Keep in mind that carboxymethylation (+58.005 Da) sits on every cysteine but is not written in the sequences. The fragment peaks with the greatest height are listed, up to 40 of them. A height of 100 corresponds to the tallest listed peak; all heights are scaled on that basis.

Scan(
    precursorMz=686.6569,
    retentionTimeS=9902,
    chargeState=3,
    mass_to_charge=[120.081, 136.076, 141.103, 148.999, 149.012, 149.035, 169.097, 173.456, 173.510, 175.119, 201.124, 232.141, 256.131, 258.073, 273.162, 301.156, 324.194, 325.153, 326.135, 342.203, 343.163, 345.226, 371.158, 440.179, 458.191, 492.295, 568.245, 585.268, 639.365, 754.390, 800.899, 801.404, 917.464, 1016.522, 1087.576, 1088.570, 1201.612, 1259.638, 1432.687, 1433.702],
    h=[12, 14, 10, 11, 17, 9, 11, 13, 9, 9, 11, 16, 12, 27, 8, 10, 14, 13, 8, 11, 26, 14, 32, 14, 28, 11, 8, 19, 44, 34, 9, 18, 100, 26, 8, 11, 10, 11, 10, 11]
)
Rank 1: [+27.9949]-NDLSPASSGNAVYDFFIGR
Estimated confidence: 0.85
Could also be: anything else (0.15)
Mods: formylation on the N-terminus
Chemical formula: C91H132N24O31
Share of listed intensity explained: 74%
Cleavages seen: 13 of 18
Source protein: Delta(14)-sterol reductase LBR (LBR, Q14739)
Location: 354-372
Organism: Homo sapiens
Assigned peaks: imm(F) 120.081 | imm(Y) 136.076 | internal-PA-CO 141.103 | internal-PA 169.097 | y(1) 175.119 | internal-LS 201.124 | y(2) 232.141 | internal-SPA 256.131 | b(2) 258.073 | a(3) 343.163 | y(3) 345.226 | b(3) 371.158 | b(4)-H2O 440.179 | b(4) 458.191 | y(4) 492.295 | y(5) 639.365 | y(6) 754.390 | y(15)^2 800.899 | y(15)^2 iso1 801.404 | y(7) 917.464 | y(8) 1016.522 | y(10) 1201.612 | y(13) 1432.687 | y(13) iso1 1433.702

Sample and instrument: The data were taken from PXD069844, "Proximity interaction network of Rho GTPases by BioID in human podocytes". Sample species: Homo sapiens. Recorded for this sample: material: immortalized podocytes, streptavidin pulldown; treatment: BioID bait Cdc42; genotype: wild type. The protease here was trypsin. Instrument: Orbitrap Fusion.